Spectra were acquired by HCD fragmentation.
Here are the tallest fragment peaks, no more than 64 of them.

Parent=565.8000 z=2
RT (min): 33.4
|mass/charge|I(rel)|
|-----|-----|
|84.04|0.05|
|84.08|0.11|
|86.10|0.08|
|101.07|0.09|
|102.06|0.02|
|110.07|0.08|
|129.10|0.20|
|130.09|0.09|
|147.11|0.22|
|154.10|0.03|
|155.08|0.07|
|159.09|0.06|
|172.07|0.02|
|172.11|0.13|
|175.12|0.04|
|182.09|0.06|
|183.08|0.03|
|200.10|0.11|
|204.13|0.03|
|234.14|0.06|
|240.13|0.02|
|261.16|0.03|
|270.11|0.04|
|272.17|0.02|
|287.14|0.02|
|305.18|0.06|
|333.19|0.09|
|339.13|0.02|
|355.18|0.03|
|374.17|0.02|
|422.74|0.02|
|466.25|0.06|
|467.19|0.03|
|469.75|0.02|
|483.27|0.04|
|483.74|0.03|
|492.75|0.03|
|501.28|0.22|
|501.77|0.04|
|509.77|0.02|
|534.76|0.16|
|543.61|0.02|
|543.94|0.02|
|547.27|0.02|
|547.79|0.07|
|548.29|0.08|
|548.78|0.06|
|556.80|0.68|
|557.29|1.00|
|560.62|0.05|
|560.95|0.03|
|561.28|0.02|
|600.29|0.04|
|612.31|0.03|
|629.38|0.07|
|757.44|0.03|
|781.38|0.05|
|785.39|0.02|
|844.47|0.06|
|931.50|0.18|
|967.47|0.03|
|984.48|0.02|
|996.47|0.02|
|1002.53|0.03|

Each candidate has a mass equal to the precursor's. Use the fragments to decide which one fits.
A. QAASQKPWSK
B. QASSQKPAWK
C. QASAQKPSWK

B, QASSQKPAWK. Matched b and y ion counts: 9 for A, 14 for B and 12 for C.

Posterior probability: 99%
Interpreted peaks: 147.11: y1, 333.19: y2, 501.28: y4, 629.38: y5, 757.44: y6, 844.47: y7, 422.74: y7 2+, 931.50: y8, 466.25: y8 2+, 501.77: y9 2+, 200.10: b2, 287.14: b3, 374.17: b4, 492.75: b9 2+, 129.10: y1-H2O, 130.09: y1-NH3, 483.27: y4-H2O, 182.09: b2-H2O, 183.08: b2-NH3, 270.11: b3-NH3, 612.31: b6-H2O, 781.38: b8-NH3, 967.47: b9-NH3, 483.74: b9-H2O 2+, 101.07: a1, 172.11: a2, 556.80: precursor-H2O 2+, 557.29: precursor-NH3 2+, 355.18: internal-PAW, 84.04: imm(Q-NH3), 84.08: imm(K-NH3), 159.09: imm(W)